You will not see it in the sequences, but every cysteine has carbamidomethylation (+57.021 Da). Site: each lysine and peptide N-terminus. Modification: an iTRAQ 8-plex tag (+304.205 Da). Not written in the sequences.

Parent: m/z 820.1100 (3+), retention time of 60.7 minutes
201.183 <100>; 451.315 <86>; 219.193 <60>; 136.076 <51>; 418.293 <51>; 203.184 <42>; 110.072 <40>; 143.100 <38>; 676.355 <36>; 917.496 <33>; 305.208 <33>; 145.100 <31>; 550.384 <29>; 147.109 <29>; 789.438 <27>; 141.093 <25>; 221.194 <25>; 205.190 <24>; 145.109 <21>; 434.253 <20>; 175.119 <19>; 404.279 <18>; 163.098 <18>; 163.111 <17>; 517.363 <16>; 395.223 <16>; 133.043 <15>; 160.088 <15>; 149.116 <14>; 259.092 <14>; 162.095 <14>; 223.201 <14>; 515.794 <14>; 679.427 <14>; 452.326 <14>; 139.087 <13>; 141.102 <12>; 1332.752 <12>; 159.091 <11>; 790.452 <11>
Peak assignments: 451.315: y1 +K, 550.384: y2 +V, 679.427: y3 +E, 434.253: b1 +E, 676.355: b3 +NQ, 789.438: b4 +L, 917.496: b5 +Q, 790.452: y4-NH3, 133.043: Imm-C(cam)
Interpretation: ENQLQLSCFINQEVK
Posterior probability: 0.99
Other candidates: none in contention
Mods: only the fixed ones; Explained intensity: 25%; Cleavages seen: 7 of 14; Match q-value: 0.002; From protein: Ubiquitin carboxyl-terminal hydrolase 14 (USP14, P54578); Position in protein: 270-284; Organism: Homo sapiens; Residues whose order the peaks leave open: N2-Q3, L6-Q12

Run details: Origin (species): Homo sapiens. Experimental condition: material: uterosacral ligament connective tissue. The proteins underwent trypsin digestion. The mass spectrometer used for acquisition was Q Exactive.